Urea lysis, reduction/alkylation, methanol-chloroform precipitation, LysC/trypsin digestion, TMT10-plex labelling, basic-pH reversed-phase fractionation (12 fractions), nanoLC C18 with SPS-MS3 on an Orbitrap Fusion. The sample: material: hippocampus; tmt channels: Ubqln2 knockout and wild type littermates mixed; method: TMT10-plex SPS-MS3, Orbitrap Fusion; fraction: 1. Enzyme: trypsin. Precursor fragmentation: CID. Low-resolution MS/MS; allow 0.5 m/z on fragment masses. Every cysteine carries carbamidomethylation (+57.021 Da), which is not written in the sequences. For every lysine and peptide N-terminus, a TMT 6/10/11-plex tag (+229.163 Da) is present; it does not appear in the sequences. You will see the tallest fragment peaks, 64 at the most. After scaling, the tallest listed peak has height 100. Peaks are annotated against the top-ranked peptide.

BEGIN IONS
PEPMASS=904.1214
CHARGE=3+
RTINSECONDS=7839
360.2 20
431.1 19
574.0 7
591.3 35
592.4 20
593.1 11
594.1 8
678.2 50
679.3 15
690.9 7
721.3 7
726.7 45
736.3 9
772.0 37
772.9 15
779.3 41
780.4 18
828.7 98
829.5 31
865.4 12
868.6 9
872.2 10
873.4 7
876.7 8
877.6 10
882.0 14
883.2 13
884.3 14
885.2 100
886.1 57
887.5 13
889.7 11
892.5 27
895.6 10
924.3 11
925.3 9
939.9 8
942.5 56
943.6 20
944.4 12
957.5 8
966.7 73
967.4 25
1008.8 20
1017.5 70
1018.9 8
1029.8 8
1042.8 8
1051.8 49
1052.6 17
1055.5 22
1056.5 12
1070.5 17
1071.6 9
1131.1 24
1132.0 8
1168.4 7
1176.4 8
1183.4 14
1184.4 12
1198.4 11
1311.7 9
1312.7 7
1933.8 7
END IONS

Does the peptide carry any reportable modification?
No modifications to list.

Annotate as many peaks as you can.
y3 +GQR: 360.2
y4 +A: 431.1
y5 +C: 591.3
y6 +S: 678.2
y7 +T: 779.3
y8 +Y: 942.5
y9 +L: 1055.5
y10 +L: 1168.4
y15++: 877.6
b7: 957.5
b8 +L: 1070.5
b10 +LQ: 1311.7
b11++ +C: 736.3
b12++ +A: 772.0
b13++ +L: 828.7
b14++ +L: 885.2
b15++ +Y: 966.7
b16++ +T: 1017.5
y8-H2O: 924.3
b17-H2O++: 1051.8
y15-H2O++ or b6-H2O: 868.6
y6 M+1: 679.3
y7 M+1: 780.4
y8 M+1: 943.6
y9 M+1: 1056.5
b8 M+1: 1071.6
b10 M+1: 1312.7

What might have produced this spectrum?
LNEENGALLQCALLYTSCAGQR 99%

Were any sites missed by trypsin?
Missed cleavages: none.

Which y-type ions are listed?
y3, y4, y5, y6, y7, y8, y9, y10 and y15.